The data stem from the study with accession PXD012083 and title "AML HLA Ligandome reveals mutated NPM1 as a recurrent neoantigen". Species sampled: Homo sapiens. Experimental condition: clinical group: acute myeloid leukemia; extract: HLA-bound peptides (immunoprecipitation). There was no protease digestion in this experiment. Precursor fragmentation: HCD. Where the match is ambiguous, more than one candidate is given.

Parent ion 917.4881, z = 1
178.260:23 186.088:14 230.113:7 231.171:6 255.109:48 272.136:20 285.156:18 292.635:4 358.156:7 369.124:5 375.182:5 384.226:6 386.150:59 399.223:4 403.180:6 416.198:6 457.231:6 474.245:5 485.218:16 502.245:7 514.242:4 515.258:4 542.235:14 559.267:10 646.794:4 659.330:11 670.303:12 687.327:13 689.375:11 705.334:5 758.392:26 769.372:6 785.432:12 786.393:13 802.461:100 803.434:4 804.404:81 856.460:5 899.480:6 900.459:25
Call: DRMVGQVL
Probability correct: 0.99
Precursor error: +0.9 ppm; Backbone bonds with an ion: 7 of 7; Species: Homo sapiens; Order taken from the database: none
Peak annotations:
186.088: int(GQ)
231.171: y2
272.136: b2
285.156: int(VGQ)
375.182: a3
384.226: int(VGQV)
399.223: y4-NH3
403.180: b3
416.198: int(MVGQ)
485.218: b4-NH3
502.245: b4
542.235: b5-NH3
559.267: b5
659.330: a6
670.303: b6-NH3
687.327: b6
769.372: b7-NH3
785.432: y7-NH3
786.393: b7
802.461: y7
899.480: p-H2O
900.459: p-NH3